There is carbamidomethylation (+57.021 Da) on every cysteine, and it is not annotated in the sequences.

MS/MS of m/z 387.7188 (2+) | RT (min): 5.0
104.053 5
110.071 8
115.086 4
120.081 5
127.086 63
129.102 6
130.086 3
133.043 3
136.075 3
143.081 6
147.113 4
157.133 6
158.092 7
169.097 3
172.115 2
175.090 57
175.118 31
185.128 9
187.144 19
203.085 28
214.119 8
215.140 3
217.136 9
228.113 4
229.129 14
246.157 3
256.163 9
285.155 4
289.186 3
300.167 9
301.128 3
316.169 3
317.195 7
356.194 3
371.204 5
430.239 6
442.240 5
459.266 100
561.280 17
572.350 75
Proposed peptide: AMIAAAAR
Posterior probability: 98%
Elemental formula: C32H59N11O9S | Bond coverage: 5 of 7 | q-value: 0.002 | Neutral mass: 773.423 Da
Annotation: Imm-M = 104.053 | internal-AA-CO = 115.086 | internal-AA = 143.081 | internal-IA-CO = 157.133 | y1-NH3 = 158.092 | a2 = 175.090 | y1 = 175.118 | internal-IA = 185.128 | b2 = 203.085 | internal-AAA = 214.119 | y2-NH3 = 229.129 | y2 = 246.157 | internal-IAA = 256.163 | internal-AAAA = 285.155 | y3-NH3 = 300.167 | b3 = 316.169 | y3 = 317.195 | y4-NH3 = 371.204 | y5-NH3 = 442.240 | y5 = 459.266 | y6 = 572.350

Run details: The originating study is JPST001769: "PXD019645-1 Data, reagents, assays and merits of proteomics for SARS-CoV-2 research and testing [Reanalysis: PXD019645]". Proteins were proteolysed with trypsin. MS used: Orbitrap Fusion Lumos.